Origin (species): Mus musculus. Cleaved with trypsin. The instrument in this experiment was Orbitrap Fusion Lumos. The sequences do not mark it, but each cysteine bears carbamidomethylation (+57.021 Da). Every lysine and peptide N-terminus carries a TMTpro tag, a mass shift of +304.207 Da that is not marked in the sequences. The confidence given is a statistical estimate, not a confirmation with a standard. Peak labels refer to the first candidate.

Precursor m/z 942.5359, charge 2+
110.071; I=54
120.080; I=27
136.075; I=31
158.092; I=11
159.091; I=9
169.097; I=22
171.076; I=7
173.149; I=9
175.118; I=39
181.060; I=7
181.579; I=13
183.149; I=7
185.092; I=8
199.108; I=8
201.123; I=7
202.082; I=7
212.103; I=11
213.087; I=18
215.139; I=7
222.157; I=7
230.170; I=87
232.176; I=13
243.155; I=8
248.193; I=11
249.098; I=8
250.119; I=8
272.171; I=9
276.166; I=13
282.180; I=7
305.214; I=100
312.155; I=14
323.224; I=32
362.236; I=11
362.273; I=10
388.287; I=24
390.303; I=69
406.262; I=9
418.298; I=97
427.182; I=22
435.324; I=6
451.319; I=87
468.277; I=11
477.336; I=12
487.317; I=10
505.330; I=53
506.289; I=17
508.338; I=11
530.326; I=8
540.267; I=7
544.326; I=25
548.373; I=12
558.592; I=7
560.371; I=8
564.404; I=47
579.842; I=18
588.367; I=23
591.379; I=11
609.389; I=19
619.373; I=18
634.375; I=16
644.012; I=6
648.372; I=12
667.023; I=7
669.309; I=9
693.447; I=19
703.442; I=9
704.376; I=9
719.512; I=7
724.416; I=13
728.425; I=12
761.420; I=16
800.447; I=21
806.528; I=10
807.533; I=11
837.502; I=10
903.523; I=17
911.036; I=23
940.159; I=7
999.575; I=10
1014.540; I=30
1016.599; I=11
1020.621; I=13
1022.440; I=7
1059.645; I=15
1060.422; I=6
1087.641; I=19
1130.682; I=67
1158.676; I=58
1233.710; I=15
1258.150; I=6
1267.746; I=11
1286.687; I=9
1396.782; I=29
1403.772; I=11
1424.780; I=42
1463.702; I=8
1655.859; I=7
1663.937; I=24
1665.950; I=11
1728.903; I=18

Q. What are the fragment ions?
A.
y1 +K: 451.319
y2 +L: 564.404
y3 +E: 693.447
y4 +L: 806.528
y6 +VD: 1020.621
b1 +I: 418.298
b2 +S: 505.330
b2-H2O: 487.317
b3-CH4SO: 588.367
b5-CH4SO: 800.447
b7-CH4SO: 1014.540
a1: 390.303
a2: 477.336
int(PDV): 312.155
int(PDVD): 427.182
int(PDVDL): 540.267
int(PDVDLE): 669.309
intact tag: 305.214

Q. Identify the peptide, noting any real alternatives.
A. ISM(ox)PDVDLELK (confidence 99%)

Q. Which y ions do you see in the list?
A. y1, y2, y3, y4 and y6.

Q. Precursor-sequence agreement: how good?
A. Calculated m/z 942.5358 implies an error of +0.1 ppm.

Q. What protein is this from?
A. AHNAK nucleoprotein (Ahnak, E9Q616), residues 4627 to 4637.